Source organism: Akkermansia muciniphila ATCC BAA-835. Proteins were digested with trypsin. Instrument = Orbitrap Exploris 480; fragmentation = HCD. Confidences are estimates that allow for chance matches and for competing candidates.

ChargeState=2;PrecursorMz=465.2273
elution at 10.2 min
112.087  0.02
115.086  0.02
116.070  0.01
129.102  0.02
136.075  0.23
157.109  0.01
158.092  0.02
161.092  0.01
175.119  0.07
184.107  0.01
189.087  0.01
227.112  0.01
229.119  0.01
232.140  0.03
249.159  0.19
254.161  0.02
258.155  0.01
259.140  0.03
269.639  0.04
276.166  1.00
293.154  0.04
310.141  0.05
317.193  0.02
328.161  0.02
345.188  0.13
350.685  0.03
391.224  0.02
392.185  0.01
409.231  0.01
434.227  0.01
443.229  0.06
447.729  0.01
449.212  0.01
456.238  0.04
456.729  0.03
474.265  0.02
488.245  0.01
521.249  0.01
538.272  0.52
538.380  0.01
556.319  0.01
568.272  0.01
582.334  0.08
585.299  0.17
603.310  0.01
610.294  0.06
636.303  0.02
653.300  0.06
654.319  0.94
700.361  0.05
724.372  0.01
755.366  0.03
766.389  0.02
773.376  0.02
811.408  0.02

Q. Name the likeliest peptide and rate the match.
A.
1) YIDPRHE, good

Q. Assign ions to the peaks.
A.
y4: 538.272
y4++: 269.639
y5: 653.300
y6: 766.389
b3: 392.185
y4-NH3: 521.249
b2-H2O: 259.140
a2: 249.159
imm R-NH3: 112.087
imm Y: 136.075

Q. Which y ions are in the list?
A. y4, y5 and y6.

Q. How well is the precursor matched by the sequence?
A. Error -0.3 ppm vs. calculated m/z 465.2274.